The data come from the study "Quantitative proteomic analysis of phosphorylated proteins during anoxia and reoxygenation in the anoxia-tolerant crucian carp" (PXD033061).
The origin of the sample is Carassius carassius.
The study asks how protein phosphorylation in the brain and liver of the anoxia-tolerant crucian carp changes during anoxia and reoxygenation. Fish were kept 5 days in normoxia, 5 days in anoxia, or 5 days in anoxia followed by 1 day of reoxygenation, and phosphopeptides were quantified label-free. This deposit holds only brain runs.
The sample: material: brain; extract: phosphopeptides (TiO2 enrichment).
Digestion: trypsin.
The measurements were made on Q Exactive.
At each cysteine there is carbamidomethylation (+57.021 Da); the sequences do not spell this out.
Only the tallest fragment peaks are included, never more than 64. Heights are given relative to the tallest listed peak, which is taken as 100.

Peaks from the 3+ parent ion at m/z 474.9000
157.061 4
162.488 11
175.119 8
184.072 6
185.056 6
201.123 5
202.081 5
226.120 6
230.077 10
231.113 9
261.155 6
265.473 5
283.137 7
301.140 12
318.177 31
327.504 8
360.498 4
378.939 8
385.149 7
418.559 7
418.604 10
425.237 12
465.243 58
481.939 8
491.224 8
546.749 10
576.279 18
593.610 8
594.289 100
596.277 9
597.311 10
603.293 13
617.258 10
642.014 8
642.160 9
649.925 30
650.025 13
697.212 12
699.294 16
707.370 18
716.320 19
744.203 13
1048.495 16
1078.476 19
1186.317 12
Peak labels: 261.155 y2; 318.177 y3; 465.243 y4; 594.289 y5; 707.370 y6; 597.311 y11++; 230.077 b2; 617.258 b6; 716.320 b7; 576.279 y5-H2O; 699.294 b7-NH3; 202.081 a2
Assignment: NDSGKDVIEFGNK
Probability correct: 99%
Not ruled out: none
Molecular formula: C60H95N17O23; Monoisotopic mass: 1421.6787 Da; Mass error: -0.4 ppm; Intensity explained: 48%; Cleavages seen: 7 of 12; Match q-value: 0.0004; Measured neutral mass: 1421.678 Da; Order not shown by the fragments: N1-D2, S3-D6, N12-K13